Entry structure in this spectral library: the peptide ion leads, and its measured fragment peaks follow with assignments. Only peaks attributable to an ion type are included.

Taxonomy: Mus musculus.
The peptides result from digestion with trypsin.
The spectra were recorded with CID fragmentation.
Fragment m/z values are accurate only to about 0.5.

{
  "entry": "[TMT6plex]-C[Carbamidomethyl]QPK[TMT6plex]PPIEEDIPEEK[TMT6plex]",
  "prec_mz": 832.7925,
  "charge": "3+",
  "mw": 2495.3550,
  "m_z": [376.28, 487.13, 505.40, 518.16, 640.59, 704.82, 731.33, 732.23, 763.06, 769.71, 844.38, 845.38, 883.29, 959.46, 972.50, 973.68, 989.99, 996.59, 1088.54],
  "intensity": [11, 28, 18, 14, 35, 32, 100, 45, 43, 27, 47, 20, 51, 13, 28, 19, 16, 15, 15],
  "assignment": ["y1", "b4^2+ or y2-H2O", "y2", "b2", "b7^2+", "b8^2+", "y4", "y4 isotope", "y11^2+", "b9^2+", "y5", "y5 isotope", "b11^2+", "y6", "b4", "b4 isotope", "y13^2+", "b13^2+", "y7"]
}
ID confidence: very strong

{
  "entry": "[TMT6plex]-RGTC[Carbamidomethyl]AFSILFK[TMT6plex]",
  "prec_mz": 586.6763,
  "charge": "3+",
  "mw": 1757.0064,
  "m_z": [376.20, 461.89, 496.31, 505.32, 523.18, 524.20, 561.71, 618.38, 636.37],
  "intensity": [73, 17, 9, 50, 78, 15, 82, 100, 57],
  "assignment": ["y1", "b6^2+", "b7-H2O^2+", "b7^2+ or y2-H2O", "y2", "y2 isotope", "b8^2+", "b9^2+ or y3-H2O", "y3"]
}
ID confidence: strong